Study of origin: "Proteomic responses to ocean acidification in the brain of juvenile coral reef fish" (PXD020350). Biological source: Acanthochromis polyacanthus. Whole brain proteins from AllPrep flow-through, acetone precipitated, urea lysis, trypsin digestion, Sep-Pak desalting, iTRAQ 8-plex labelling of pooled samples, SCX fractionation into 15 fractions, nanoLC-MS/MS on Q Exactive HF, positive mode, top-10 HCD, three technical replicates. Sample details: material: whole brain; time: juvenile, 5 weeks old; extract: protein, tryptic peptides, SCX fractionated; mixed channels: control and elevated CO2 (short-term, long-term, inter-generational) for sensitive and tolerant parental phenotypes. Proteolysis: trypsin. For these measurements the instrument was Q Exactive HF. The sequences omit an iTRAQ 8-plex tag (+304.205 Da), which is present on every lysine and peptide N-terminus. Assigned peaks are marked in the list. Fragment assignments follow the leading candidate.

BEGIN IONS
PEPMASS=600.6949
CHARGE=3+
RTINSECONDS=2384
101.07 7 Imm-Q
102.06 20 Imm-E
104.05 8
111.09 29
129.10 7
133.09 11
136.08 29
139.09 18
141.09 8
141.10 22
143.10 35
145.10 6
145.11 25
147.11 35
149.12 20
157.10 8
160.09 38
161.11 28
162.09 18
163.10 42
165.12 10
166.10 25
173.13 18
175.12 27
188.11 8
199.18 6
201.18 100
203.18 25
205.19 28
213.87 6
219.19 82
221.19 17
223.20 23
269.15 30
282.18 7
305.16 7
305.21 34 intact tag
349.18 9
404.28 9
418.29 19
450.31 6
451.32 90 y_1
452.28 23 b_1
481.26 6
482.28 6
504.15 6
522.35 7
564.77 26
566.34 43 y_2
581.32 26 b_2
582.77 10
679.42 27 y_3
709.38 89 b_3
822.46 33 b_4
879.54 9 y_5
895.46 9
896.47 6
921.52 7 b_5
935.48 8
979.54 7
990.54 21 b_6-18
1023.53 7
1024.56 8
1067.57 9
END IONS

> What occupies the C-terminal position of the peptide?
K, lysine.

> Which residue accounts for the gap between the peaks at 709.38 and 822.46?
The spacing of 113.08 matches leucine or isoleucine (L/I), whose residue mass is 113.08.

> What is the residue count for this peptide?
Length: 10 residues.

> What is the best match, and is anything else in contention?
FEQIVSILDK
Certainty: high, 99%

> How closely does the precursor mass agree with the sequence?
The error is -1.4 ppm, given a calculated m/z of 600.6957.

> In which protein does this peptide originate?
receptor protein-tyrosine kinase (A0A3Q1FT20), residues 849 to 858.

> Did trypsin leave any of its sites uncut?
No missed sites.